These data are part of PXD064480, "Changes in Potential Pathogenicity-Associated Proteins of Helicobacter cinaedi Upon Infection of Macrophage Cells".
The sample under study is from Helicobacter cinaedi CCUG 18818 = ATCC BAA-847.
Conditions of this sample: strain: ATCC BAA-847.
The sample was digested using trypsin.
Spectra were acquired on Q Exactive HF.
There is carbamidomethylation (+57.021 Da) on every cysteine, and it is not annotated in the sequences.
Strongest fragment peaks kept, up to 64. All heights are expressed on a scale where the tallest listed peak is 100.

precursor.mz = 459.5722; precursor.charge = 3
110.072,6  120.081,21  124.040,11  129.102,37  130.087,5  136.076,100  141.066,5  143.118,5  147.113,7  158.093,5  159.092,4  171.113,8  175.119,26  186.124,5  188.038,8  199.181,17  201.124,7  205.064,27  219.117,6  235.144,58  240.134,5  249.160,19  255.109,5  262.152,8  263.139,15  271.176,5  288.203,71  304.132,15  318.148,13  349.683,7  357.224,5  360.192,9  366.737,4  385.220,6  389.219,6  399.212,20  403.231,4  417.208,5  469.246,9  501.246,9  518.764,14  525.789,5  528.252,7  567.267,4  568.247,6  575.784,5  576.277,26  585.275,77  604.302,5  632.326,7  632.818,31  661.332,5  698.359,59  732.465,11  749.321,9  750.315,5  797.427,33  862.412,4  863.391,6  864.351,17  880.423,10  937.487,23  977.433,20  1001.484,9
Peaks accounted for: imm H (110.072), imm Y (136.076), internal IG-CO (143.118), y1-NH3 (158.093), internal IG (171.113), y1 (175.119), internal GM[Oxidation] (205.064), a2 (235.144), y2 (262.152), b2 (263.139), internal GM[Oxidation]V (304.132), internal IGM[Oxidation] (318.148), y6^2+ (349.683), y3 (399.212), y9-CH4SO^2+ (469.246), y9^2+ (501.246), y4 (528.252), y5-H2O (567.267), y5-NH3 (568.247), y5 (585.275), b6-H2O (661.332), y6 (698.359), y7 (797.427), y9-CH4SO (937.487), y9 (1001.484)
Candidates:
1. VYIGM[Oxidation]VIGEHSR, high, 99%
Matched intensity: 55%; Backbone bonds with an ion: 9 of 11; Measured neutral mass: 1375.695 Da